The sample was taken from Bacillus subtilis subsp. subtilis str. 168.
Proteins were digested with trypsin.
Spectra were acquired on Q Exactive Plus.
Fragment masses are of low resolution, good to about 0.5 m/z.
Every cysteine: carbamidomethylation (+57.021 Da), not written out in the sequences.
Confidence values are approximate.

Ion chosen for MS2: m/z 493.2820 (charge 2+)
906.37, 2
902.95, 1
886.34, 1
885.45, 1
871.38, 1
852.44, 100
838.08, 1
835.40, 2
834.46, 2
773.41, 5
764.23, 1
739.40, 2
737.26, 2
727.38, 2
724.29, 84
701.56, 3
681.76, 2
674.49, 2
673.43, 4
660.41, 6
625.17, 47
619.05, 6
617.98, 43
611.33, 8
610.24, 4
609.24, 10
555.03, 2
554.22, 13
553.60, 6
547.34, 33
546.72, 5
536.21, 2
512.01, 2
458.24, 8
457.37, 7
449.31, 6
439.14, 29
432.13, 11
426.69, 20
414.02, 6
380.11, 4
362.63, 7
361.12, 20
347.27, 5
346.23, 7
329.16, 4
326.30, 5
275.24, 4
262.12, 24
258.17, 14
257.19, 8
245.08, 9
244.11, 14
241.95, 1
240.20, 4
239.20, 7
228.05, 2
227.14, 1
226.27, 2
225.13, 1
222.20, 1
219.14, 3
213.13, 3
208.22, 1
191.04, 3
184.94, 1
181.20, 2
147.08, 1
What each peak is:
213.13: b2
244.11: y2-H2O
262.12: y2
326.30: b3
361.12: y3
414.02: y4-H2O
432.13: y4
439.14: b4
547.34: y5
554.22: b5
555.03: b5 13C
625.17: b6
660.41: y6
724.29: b7
773.41: y7
835.40: b8-NH3
852.44: b8
Rank 1: VLLIDAVQD
ID confidence: 99%
Mods: none
Monoisotopic mass: 984.5492 Da
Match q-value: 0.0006
From protein: 23S rRNA (guanosine(2553)-2'-O)-methyltransferase RlmP (rlmP, P94538)
Measured neutral mass: 984.549 Da
Termini: one end was not made by the enzyme